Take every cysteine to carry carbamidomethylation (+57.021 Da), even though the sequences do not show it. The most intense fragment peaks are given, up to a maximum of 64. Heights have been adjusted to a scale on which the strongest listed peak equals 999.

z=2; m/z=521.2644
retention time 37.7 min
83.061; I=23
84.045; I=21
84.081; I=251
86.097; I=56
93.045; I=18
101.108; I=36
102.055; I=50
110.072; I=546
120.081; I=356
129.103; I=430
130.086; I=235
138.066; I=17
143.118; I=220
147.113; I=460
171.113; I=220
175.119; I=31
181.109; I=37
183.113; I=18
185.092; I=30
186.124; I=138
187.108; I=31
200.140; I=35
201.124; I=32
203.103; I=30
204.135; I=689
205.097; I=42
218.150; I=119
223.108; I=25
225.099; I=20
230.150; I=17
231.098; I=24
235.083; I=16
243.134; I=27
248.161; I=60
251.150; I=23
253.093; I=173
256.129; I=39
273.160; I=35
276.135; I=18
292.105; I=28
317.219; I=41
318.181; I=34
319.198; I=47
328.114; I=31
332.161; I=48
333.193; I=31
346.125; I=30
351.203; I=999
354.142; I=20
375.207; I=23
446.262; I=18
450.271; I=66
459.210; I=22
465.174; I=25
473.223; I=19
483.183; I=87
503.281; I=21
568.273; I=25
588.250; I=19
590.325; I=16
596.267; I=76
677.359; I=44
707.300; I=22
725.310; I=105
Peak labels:
y1	147.113
y2	218.150
y3	317.219
y4	446.262
b2	253.093
b3	354.142
b4	483.183
b5	596.267
b6	725.310
y1-H2O	129.103
y1-NH3	130.086
y2-H2O	200.140
y2-NH3	201.124
b2-H2O	235.083
b4-H2O	465.174
b6-H2O	707.300
a2	225.099
a5	568.273
DTE-H2O internal	328.114
DTE internal	346.125
DTEI internal	459.210
TEIE internal	473.223
immonium E-H2O	84.045
immonium K-NH3	84.081
immonium L/I	86.097
immonium K	101.108
immonium E	102.055
immonium H	110.072
Peptide call: HDTEIEVAK
Match confidence: very strong
Next best: nothing close
Mods: none
Elemental formula: C44H72N12O17
Theoretical neutral mass: 1040.5138 Da
Intensity explained: 46%
Bonds covered: 7 of 8
Protein match: 7-cyano-7-deazaguanine synthase (queC, Q99VR1)
Location: 45-53
Taxon: Staphylococcus aureus
Residues the ladder does not order: H1-D2

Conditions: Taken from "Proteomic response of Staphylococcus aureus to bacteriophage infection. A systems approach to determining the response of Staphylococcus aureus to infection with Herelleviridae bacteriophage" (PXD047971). The origin of the sample is Staphylococcus aureus. Experimental condition: strain: SA191REV (sequence type 239); material: cells; medium: LB. Enzyme: trypsin. The instrument in this experiment was Q Exactive HF.